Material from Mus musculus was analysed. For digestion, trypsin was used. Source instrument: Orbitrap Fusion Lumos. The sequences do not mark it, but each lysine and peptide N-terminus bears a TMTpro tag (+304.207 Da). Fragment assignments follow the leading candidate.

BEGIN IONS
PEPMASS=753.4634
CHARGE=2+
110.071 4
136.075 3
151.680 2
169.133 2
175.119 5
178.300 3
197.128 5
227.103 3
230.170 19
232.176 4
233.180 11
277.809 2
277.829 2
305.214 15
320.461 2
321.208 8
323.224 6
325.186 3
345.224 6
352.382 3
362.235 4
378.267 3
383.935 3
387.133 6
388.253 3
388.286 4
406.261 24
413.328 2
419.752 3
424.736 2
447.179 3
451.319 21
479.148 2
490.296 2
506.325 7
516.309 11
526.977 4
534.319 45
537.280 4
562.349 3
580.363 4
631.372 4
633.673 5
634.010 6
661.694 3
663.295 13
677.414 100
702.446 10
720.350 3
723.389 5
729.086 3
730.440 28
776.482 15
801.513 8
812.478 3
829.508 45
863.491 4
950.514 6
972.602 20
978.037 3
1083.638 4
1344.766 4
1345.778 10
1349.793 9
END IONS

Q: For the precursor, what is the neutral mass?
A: The expression (m/z − 1.00728) × 2 evaluates to 1504.912 Da.

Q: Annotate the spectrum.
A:
- PV-CO internal, 169.133
- PV internal, 197.128
- PE internal, 227.103
- cleaved tag, 305.214
- QPV internal, 325.186
- a1, 378.267
- b1, 406.261
- y1, 451.319
- a2, 506.325
- b2-H2O, 516.309
- b2, 534.319
- y2-H2O, 562.349
- y2, 580.363
- b3, 631.372
- y3, 677.414
- a4, 702.446
- b4, 730.440
- y4, 776.482
- a5, 801.513
- b5-NH3, 812.478
- b5, 829.508
- y6, 972.602
- y7-NH3, 1083.638

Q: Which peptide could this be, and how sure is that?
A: TQPVVPEK (0.99)

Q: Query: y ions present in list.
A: y1, y2, y3, y4 and y6.

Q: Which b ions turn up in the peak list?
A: b1, b2, b3, b4 and b5.